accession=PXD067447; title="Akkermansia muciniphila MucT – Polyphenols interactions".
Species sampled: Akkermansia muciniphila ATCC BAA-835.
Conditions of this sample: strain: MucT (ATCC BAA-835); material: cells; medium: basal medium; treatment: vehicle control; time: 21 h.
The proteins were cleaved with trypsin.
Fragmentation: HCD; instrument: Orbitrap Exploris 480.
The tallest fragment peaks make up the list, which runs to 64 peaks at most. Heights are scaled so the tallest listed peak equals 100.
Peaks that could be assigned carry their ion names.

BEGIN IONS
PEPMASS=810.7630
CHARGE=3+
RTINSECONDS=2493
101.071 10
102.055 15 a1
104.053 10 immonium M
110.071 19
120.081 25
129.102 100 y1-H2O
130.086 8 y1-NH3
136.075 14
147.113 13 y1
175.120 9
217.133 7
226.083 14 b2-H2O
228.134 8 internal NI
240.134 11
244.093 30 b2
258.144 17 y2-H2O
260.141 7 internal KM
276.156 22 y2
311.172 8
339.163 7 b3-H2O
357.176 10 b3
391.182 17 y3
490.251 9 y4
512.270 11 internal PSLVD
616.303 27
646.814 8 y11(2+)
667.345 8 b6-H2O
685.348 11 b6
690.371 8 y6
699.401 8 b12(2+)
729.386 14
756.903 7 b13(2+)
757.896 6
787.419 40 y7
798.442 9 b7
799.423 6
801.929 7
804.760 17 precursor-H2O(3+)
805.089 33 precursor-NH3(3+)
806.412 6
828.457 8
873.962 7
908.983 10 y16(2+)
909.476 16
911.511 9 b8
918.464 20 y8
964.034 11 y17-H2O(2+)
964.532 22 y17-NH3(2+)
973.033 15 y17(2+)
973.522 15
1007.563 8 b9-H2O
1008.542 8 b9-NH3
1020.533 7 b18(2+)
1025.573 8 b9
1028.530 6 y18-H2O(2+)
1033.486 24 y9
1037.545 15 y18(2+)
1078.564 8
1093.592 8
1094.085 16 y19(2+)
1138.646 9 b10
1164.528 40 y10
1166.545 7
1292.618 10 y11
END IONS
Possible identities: {"ENIEKALLNLKMDMPSLVDEK": "firm, 99%"}
PTMs: none; Precursor error: +5.2 ppm; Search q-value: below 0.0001; Protein: Thioredoxin domain-containing protein (Amuc_1635, B2UM11); Location: 296-316; Taxon: Akkermansia muciniphila; Observed mass: 2429.267 Da